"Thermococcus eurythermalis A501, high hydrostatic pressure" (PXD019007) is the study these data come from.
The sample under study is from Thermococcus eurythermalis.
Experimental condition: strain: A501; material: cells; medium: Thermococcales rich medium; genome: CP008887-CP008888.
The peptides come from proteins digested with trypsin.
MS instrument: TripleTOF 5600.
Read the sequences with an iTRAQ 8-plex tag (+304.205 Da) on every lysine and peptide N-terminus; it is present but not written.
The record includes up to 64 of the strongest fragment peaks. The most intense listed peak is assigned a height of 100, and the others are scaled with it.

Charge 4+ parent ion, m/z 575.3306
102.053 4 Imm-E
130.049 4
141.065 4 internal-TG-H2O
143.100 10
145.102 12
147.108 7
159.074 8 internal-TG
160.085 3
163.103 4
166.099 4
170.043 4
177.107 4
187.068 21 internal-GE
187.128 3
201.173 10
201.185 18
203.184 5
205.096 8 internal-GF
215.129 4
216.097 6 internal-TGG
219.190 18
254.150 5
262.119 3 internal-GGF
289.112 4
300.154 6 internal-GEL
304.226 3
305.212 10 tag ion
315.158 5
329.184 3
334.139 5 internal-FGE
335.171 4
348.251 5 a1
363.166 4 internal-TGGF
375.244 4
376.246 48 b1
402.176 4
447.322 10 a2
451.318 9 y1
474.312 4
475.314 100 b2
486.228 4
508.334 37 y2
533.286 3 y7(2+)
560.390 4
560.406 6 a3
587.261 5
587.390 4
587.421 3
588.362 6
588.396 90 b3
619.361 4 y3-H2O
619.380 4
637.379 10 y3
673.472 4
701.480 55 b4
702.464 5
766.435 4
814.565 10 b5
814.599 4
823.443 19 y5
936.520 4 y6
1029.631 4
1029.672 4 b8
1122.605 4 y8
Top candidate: AVIIITGGFGELGEEGK (confidence 0.99)
Modified residues: only the fixed ones; Theoretical neutral mass: 2297.3092 Da; Explained intensity: 72%; Taxon: Thermococcus eurythermalis; Order not fixed by the main ion series: T6-G8, G13-E14